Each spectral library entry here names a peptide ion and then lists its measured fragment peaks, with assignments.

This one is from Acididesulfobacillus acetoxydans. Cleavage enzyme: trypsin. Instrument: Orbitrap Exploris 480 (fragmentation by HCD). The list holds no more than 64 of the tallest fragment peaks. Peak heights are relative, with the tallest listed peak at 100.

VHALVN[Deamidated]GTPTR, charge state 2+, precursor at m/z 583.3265
102.056 3
103.282 4
104.054 2
110.072 14 immonium H
120.081 14
129.103 16
130.087 8
147.114 15
157.097 4
164.119 3
166.062 29
175.120 4 y_1+
209.104 9 int(HA)
209.141 15 a_2+
220.109 19
237.136 67 b_2+
276.172 2
286.140 5
294.183 23
308.173 44 b_3+
322.188 3 int(HAL)
350.184 3
356.194 5 y_3-NH3+
373.222 3 y_3+
393.262 5 a_4+
409.212 3
421.258 17 b_4+
432.247 5
433.251 7
470.276 4
492.331 2 a_5+
520.325 8 b_5+
524.780 4 y_10-H2O++
527.297 2
531.292 36 y_5+
533.788 44 y_10++
536.286 2
552.789 2
553.288 2
565.802 7
573.803 3
574.304 10
575.300 2
628.341 6
629.307 3
646.319 47 y_6+
743.844 2
745.388 39 y_7+
756.407 5
764.357 5
765.355 9
799.456 3
854.412 4
858.474 39 y_8+
871.432 46
878.443 3
879.442 5
885.491 2
911.499 2 y_9-H2O+
929.510 100 y_9+
1008.485 2
1018.502 6
1037.522 3
1065.510 7
Est. probability: 99%

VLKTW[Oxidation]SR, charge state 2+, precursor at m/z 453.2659
101.072 3
102.056 4
110.072 15
120.082 11
129.103 80
130.087 5
136.077 3
147.114 12
156.077 11
175.120 11 y_1+
183.759 2
185.166 46 a_2+
185.185 4
200.142 3
201.124 12
207.115 7
213.161 12 b_2+
215.215 3
218.151 18
225.102 3
235.111 5
236.113 7
242.190 9 int(LK)
254.847 2
262.154 3 y_2+
267.111 2
296.156 4
307.149 4
322.154 3
338.186 4 y_5-H2O++
338.679 12 y_5-NH3++
339.175 3
339.671 7
341.196 2
343.236 3 int(LKT)
347.189 31 y_5++
360.212 2
382.221 5
394.727 6 y_6-H2O++
395.220 4 y_6-NH3++
403.731 20 y_6++
426.327 4
431.676 7
436.236 3
442.306 4 b_4+
443.735 9
444.254 5
446.217 11 y_3-H2O+
464.226 15 y_3+
510.232 3
521.251 4
523.265 5
547.271 8
565.275 72 y_4+
605.177 2
623.315 3
646.555 3
675.368 5
676.355 7
678.337 5
693.371 100 y_5+
693.525 4
751.376 4
806.456 22 y_6+
Est. probability: 90%

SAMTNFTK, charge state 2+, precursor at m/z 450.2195
102.055 6
104.054 24 immonium M
110.072 77
110.082 4
115.087 8
120.081 4 immonium F
129.103 64 y_1-H2O+
130.087 4 y_1-NH3+
131.082 46 a_2+
136.077 11
147.114 12 y_1+
159.077 19 b_2+
166.062 5
175.089 4
175.120 9
186.125 8
193.097 4
197.129 10
204.134 6
216.098 4
225.099 9
225.124 4
234.137 3
235.120 15
237.135 4
244.167 5
248.114 4
248.162 5 y_2+
257.140 5
260.116 8
278.126 11
285.135 7
296.137 21
303.215 4
307.166 14
329.691 5
341.193 6
361.199 6
362.700 4
371.213 84
386.198 6
395.234 4 y_3+
414.730 27
416.298 5
423.721 5
432.729 6
441.242 8
457.291 44
476.264 10
490.593 3
509.274 7 y_4+
523.274 4
547.334 7
555.291 4
587.337 8
604.359 100
610.324 24 y_5+
654.395 4
658.399 7
676.383 7
723.350 6 y_6-H2O+
741.368 32 y_6+
749.372 7
812.400 4 y_7+
Est. probability: 99%